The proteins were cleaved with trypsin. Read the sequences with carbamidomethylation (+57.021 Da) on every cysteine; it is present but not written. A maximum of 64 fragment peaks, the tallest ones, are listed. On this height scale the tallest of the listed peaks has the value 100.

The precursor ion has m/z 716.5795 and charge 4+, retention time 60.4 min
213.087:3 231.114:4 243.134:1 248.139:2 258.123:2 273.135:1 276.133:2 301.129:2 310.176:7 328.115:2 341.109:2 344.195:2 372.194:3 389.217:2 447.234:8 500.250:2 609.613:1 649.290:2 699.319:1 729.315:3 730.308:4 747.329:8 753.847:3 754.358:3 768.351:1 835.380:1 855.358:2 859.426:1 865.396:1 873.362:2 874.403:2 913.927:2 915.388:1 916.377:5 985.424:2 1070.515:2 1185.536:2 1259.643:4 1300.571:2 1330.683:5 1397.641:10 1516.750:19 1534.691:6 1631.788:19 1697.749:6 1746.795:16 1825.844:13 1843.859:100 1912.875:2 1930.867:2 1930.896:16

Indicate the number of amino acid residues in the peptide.
Its length is 24 residues.

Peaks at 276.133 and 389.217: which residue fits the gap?
Measured gap 113.084 versus residue mass 113.084: a match to leucine or isoleucine (L/I).

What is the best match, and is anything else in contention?
1) QFIEDNWSPDDGEAPRFPISDHYK: 99%

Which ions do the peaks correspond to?
213.087 is internal-PD | 243.134 is internal-IE | 248.139 is a2 | 258.123 is b2-H2O | 273.135 is internal-NW-CO | 276.133 is b2 | 301.129 is internal-NW | 310.176 is y2 | 328.115 is internal-PDD | 372.194 is b3-NH3 | 389.217 is b3 | 447.234 is y3 | 500.250 is b4-H2O | 649.290 is y5 | 729.315 is b6-H2O | 730.308 is b6-NH3 | 747.329 is b6 | 859.426 is y7 | 865.396 is y15-NH3++ | 913.927 is y16-NH3++ | 915.388 is b7-H2O | 916.377 is b7-NH3 | 1259.643 is y10 | 1330.683 is y11 | 1516.750 is y13 | 1631.788 is y14 | 1746.795 is y15 | 1825.844 is y16-H2O | 1843.859 is y16 | 1912.875 is y17-H2O | 1930.896 is y17

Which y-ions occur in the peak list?
y2, y3, y5, y7, y10, y11, y13, y14, y15, y16 and y17.